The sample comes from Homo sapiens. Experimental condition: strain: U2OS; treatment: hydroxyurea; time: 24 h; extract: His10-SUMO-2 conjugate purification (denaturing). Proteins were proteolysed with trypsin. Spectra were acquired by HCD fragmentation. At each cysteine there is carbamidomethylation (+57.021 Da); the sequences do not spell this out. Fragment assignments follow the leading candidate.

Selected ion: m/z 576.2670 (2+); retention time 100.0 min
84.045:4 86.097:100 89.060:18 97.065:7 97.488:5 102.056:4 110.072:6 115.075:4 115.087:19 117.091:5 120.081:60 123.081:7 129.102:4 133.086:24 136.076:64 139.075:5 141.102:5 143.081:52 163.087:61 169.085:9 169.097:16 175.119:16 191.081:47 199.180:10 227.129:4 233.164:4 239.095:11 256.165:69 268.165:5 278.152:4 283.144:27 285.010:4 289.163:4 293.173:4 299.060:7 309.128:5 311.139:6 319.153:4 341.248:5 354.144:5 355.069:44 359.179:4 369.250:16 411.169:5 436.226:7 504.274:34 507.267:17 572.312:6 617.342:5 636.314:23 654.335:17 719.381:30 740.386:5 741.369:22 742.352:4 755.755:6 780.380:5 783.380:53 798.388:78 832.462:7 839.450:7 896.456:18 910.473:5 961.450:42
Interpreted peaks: immonium F (120.081), immonium Y (136.076), a1 (163.087), y1 (175.119), b1 (191.081), y2 (289.163), b2 (354.144), b3 (411.169), y3 (436.226), y4 (507.267), y5 (654.335), y6 (741.369), y7-H2O (780.380), y7 (798.388), y8 (961.450)
Sequences that fit: {"(carb)-FYGSFAFNR": 0.99}
Calculated mass: 1150.5196 Da; Mass error: -0.1 ppm; Explained intensity: 38%; Backbone bonds with an ion: 8 of 8; Taxon: Homo sapiens; Observed mass: 1150.519 Da